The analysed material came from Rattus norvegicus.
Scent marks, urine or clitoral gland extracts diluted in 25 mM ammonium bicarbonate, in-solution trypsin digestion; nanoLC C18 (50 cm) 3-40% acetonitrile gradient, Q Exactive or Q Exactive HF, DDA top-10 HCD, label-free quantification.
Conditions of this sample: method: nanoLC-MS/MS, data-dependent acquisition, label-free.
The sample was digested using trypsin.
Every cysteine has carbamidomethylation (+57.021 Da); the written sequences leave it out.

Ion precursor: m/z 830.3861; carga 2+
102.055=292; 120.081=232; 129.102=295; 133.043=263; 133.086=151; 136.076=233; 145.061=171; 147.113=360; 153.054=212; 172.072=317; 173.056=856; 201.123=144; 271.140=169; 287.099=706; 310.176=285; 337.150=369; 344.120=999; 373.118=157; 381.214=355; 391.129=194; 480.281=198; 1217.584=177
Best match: (+43.01)-ENGVCTEFSLVAYK 90%
Modified residues: carbamylation on the N-terminus
Theoretical neutral mass: 1658.7610 Da
Explained intensity: 90%
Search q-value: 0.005
Order not shown by the fragments: C5-L10
Identified fragments: 102.06 immonium E, 120.08 immonium F, 129.10 y1-H2O, 133.04 immonium C(cam), 136.08 immonium Y, 145.06 a1, 147.11 y1, 172.07 internal NG, 173.06 b1, 201.12 internal SL, 271.14 internal NGV, 287.10 b2, 310.18 y2, 344.12 b3, 373.12 internal CTE-H2O, 381.21 y3, 391.13 internal CTE, 480.28 y4, 1217.58 y10